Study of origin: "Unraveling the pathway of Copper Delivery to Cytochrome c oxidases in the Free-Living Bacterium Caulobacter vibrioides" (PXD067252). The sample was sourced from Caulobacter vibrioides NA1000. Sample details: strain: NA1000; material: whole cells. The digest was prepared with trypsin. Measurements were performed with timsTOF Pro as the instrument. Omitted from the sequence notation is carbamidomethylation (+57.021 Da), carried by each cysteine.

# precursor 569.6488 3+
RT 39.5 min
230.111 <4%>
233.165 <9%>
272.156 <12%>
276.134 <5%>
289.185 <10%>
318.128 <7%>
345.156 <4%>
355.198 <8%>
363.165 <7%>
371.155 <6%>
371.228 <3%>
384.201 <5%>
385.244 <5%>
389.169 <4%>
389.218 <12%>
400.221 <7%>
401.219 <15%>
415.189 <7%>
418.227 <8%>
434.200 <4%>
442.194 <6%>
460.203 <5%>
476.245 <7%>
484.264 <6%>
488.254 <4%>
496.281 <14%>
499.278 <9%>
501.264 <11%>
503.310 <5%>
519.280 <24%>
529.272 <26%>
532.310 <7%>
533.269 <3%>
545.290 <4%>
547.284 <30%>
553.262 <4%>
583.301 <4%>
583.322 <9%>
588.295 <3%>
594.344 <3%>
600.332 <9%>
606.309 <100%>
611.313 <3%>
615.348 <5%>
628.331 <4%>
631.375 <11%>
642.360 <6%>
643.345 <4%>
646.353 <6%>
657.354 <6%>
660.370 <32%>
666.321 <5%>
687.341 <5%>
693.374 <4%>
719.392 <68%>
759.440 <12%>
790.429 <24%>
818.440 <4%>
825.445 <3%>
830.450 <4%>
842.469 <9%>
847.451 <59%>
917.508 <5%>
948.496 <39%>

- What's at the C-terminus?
  The residue is lysine (K).

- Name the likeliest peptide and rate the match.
  LFQSALVTGALSTEAAK
Match confidence: very strong, 99%

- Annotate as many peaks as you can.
  230.111,int TGA
233.165,a2
272.156,y3-NH3
276.134,int FQ
289.185,y3
318.128,int STE
345.156,int FQS-H2O
363.165,int FQS
371.228,int SALV
385.244,int ALVT
389.169,int STEA
389.218,b3
400.221,y4-H2O
418.227,y4
434.200,int FQSA
476.245,b4
501.264,y5-H2O
519.280,y5
529.272,b5-H2O
547.284,b5
588.295,y6-H2O
606.309,y6
642.360,b6-H2O
643.345,b6-NH3
660.370,b6
719.392,y7
759.440,b7
790.429,y8
842.469,b8-H2O
847.451,y9
917.508,b9
948.496,y10

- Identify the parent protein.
  Histidine ammonia-lyase (hutH, B8H2S1), residues 218 to 234.